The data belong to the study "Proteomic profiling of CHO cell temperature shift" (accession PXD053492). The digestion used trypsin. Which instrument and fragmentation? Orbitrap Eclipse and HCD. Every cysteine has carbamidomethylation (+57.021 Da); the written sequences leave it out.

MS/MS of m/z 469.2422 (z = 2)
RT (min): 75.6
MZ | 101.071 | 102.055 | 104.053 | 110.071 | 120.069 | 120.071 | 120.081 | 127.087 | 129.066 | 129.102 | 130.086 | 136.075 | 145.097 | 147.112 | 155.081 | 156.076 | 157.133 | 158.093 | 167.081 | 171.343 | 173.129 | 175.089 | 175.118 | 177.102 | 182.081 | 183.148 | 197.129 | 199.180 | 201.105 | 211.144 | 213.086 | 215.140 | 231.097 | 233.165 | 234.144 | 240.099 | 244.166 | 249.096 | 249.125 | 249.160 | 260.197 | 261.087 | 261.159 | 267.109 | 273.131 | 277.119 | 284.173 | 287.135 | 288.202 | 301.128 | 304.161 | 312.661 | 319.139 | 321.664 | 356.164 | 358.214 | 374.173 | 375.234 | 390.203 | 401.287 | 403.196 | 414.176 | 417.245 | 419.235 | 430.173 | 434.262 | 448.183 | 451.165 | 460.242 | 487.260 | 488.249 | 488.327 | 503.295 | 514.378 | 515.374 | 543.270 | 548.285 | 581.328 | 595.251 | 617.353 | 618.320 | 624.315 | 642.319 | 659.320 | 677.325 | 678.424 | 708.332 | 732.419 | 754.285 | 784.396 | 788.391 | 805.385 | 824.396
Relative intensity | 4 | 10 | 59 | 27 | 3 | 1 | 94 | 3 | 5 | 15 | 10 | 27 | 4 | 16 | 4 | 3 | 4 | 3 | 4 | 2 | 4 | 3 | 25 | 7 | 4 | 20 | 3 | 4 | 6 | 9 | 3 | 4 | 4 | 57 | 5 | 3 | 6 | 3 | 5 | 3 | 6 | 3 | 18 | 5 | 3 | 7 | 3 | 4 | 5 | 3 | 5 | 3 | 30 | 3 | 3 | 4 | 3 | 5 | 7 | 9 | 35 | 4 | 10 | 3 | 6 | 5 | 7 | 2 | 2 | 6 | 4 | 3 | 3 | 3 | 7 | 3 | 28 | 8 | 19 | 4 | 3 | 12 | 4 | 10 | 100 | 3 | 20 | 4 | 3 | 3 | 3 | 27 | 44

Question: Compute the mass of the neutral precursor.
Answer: It comes to 936.470 Da, via (m/z − 1.00728) × 2.

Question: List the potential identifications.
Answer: LFEMIER [near certain, 99%]

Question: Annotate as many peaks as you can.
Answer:
- imm E, 102.06
- imm M, 104.05
- imm F, 120.08
- y(1)-NH3, 158.09
- y(1), 175.12
- a(2), 233.17
- internal FE-CO, 249.13
- internal EM, 261.09
- b(2), 261.16
- internal FE, 277.12
- y(2)-NH3, 287.14
- y(2), 304.16
- internal EMI-H2O, 356.16
- internal EMI, 374.17
- b(3), 390.20
- y(3), 417.25
- parent-H2O²⁺, 460.24
- y(4), 548.29
- y(5)-H2O, 659.32
- y(5), 677.33
- y(6), 824.40